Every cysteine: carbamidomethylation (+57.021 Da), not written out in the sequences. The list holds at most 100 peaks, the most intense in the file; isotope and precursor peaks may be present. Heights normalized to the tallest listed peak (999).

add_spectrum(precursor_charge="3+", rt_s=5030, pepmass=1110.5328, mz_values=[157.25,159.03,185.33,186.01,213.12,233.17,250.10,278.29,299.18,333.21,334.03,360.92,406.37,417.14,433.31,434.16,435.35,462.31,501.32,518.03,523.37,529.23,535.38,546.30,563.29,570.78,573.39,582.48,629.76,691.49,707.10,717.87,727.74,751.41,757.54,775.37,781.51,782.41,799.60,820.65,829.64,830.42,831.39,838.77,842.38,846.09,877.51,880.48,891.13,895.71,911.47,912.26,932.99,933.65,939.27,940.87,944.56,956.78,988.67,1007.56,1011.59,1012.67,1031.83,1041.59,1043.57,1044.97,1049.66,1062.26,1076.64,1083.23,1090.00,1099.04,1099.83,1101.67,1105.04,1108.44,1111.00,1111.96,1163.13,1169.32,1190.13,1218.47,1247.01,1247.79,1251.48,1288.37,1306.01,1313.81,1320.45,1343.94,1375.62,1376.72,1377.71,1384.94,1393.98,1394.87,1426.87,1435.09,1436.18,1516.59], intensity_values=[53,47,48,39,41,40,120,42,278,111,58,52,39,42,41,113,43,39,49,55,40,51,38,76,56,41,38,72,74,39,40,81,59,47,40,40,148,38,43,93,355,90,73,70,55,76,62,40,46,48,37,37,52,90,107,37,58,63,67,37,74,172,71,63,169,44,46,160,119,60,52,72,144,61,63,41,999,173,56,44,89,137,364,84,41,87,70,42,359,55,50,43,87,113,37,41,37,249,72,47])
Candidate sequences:
1) LANYTQM(ox)GGGVVVFSLDGKGPYDDPNVGEWK (confidence 99%)
Mods: oxidation on M7
Matched intensity: 34%
Cleavages seen: 15 of 30
Precursor neutral mass: 3328.577 Da
Peak labels:
- y2 +WK, 333.21
- y7, 829.64
- y8 +D, 944.56
- y14^2, 781.51
- y16^2 +LD, 895.71
- y17^2 +S, 939.27
- y18^2 +F, 1012.67
- y19^2 +V, 1062.26
- y23^2, 1218.47
- y24^2 +G, 1247.01
- y25^2 +M(ox), 1320.45
- y28^2 +YTQ, 1516.59
- b2 +LA, 185.33
- b3 +N, 299.18
- b5 +YT, 563.29
- b6 +Q, 691.49
- b11, 1108.44
- b24^2, 1251.48
- y4-18, 501.32
- b5-17, 546.30
- y27^2 or b28^2, 1435.09
- imm W, 159.03

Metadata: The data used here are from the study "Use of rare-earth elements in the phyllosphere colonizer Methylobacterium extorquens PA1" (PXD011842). The biological material was derived from Methylorubrum extorquens PA1. Cleavage enzyme: trypsin. Mass spectrometer: Orbitrap Fusion. Fragmentation method: HCD. The fragment scans are low resolution (about ±0.5 m/z).